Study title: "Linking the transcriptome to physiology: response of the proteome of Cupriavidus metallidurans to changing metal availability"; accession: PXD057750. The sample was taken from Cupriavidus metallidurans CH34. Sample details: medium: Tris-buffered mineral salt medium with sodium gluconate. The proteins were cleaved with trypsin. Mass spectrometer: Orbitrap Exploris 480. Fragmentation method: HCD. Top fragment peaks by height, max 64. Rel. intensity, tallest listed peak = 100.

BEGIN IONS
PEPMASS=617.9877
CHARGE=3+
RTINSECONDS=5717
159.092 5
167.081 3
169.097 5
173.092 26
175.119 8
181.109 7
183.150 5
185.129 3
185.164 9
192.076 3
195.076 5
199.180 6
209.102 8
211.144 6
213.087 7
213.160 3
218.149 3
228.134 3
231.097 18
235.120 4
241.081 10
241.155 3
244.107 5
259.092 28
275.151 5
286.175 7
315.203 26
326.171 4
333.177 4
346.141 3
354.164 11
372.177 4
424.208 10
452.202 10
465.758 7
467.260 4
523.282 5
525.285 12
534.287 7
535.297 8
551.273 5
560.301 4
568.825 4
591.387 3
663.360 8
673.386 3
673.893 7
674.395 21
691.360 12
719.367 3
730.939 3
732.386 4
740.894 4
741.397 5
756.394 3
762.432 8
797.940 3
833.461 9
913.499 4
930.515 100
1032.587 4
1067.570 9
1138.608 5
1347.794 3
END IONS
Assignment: EELVGWAHPAVQAAFAR [almost certain]
Mods: none
Elemental formula: C85H126N24O23
Bonds covered: 11 of 16
From protein: Lipid A deacylase (Rmet_0203, Q1LRY7)
Species: Cupriavidus metallidurans
Measured neutral mass: 1850.941 Da
Specificity: one end was not made by the enzyme
Residues the ladder does not order: G5-W6, A13-A16
Peak labels: 175.12 [y1]; 535.30 [y5]; 663.36 [y6]; 762.43 [y7]; 833.46 [y8]; 930.52 [y9]; 465.76 [y9++]; 1067.57 [y10]; 534.29 [y10++]; 1138.61 [y11]; 691.36 [y13++]; 740.89 [y14++]; 259.09 [b2]; 372.18 [b3]; 913.50 [y9-NH3]; 732.39 [y14-NH3++]; 241.08 [b2-H2O]; 354.16 [b3-H2O]; 231.10 [a2]; 169.10 [int(PA)]; 181.11 [int(AH-CO)]; 185.16 [int(LV-CO)]; 209.10 [int(AH)]; 213.16 [int(LV)]; 228.13 [int(VQ)]; 235.12 [int(HP)]; 244.11 [int(GW)]; 452.20 [int(GWAH)]; 467.26 [int(PAVQA)]; 159.09 [W immonium]; 741.40 [y14++ iso1]